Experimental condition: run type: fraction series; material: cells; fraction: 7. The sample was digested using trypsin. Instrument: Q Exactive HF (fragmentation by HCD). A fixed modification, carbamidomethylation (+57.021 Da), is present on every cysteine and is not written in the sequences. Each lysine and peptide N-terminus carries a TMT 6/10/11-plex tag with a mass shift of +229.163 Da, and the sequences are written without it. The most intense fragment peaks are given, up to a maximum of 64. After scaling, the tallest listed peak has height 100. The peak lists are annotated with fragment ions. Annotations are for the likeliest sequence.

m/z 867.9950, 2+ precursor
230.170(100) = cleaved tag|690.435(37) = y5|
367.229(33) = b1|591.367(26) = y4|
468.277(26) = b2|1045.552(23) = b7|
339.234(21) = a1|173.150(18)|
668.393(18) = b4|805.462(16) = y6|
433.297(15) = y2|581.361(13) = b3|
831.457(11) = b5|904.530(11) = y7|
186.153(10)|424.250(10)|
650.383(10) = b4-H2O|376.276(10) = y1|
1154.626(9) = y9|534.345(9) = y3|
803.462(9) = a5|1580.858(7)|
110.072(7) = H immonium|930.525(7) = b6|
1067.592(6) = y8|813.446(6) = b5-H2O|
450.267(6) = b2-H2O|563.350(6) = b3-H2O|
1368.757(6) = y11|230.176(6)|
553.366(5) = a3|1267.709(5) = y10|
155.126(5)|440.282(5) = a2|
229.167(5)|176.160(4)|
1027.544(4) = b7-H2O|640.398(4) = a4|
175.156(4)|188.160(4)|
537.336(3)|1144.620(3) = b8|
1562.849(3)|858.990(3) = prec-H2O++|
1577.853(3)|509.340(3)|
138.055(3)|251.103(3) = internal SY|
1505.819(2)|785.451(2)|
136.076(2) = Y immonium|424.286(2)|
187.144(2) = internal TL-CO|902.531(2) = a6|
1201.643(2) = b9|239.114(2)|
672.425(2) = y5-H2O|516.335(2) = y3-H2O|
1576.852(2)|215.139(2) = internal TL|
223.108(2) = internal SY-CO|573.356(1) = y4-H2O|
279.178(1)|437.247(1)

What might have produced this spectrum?
HTLSYVDVGTGK (0.99)

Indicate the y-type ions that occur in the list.
y1, y2, y3, y4, y5, y6, y7, y8, y9, y10 and y11.

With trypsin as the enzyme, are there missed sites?
None present.